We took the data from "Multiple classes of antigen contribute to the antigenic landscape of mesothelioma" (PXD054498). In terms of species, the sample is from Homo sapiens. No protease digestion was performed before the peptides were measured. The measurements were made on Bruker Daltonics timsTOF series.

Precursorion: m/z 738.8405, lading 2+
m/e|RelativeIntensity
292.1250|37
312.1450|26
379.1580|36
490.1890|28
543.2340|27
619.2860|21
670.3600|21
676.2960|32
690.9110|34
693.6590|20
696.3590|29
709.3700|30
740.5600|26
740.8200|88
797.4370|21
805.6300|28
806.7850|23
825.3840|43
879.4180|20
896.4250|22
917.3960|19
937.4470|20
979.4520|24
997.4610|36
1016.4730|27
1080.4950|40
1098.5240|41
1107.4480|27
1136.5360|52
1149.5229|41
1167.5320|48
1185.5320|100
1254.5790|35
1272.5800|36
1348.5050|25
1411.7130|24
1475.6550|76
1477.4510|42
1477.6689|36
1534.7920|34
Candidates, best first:
1. ETVMVHQATTSSW (confidence 99%)
Mods: none
Chemical formula: C63H97N17O22S
Calculated monoisotopic mass: 1475.6715 Da
Organism: Homo sapiens
Residues the ladder does not order: E1-M4, H6-Q7
Assigned peaks: 292.1250: y2, 379.1580: y3, 917.3960: y8, 1016.4730: y9, 825.3840: b7, 896.4250: b8, 997.4610: b9, 1098.5240: b10, 1185.5320: b11, 1272.5800: b12, 312.1450: b3-H2O, 879.4180: b8-NH3, 979.4520: b9-H2O, 1080.4950: b10-H2O, 1167.5320: b11-H2O, 1254.5790: b12-H2O